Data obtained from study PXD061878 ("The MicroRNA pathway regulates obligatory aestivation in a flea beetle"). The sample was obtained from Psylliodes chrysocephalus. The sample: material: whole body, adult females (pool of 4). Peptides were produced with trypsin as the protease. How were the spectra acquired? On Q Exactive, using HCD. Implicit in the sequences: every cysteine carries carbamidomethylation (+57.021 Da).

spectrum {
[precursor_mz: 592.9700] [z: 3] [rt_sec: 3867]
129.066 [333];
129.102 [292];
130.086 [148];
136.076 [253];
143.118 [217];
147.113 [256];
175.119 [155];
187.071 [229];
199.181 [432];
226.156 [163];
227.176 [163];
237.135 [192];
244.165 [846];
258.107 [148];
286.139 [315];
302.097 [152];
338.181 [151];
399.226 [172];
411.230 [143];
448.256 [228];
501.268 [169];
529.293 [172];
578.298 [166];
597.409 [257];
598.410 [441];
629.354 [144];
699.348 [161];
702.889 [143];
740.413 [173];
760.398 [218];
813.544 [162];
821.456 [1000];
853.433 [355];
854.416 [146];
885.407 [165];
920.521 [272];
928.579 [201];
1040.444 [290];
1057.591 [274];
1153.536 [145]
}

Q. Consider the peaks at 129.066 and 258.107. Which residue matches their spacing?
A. Measured gap 129.041 versus residue mass 129.043: a match to glutamate (E).

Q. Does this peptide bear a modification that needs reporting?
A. Modifications to report: none.

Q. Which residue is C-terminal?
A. K (lysine).

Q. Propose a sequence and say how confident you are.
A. AGEDFSIHVPYIGFPK (confidence 0.99)

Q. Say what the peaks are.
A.
- y7, 821.456
- y2, 244.165
- y15++, 853.433
- b2, 129.066
- y1-H2O, 129.102
- y9, 1057.591
- y8, 920.521
- y1, 147.113
- imm(Y), 136.076
- int(GE), 187.071
- y4, 448.256
- y13++, 760.398
- int(HV), 237.135
- y9++, 529.293
- int(PYIGF), 578.298
- y2-H2O, 226.156
- int(GED), 302.097
- int(SIH), 338.181
- y1-NH3, 130.086
- b3, 258.107
- y11++, 629.354
- y12++, 702.889
- y7++, 411.230

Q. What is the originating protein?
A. non-specific serine/threonine protein kinase (PSYICH_LOCUS4557, A0A9P0CR31), residues 6531 to 6546.

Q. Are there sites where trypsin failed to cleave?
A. No missed sites.

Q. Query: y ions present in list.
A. y1, y2, y4, y7, y8, y9, y11, y12, y13 and y15.

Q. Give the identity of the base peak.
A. That's y7 at m/z 821.456, in other words the last 7 residues (PYIGFPK), charge 1+.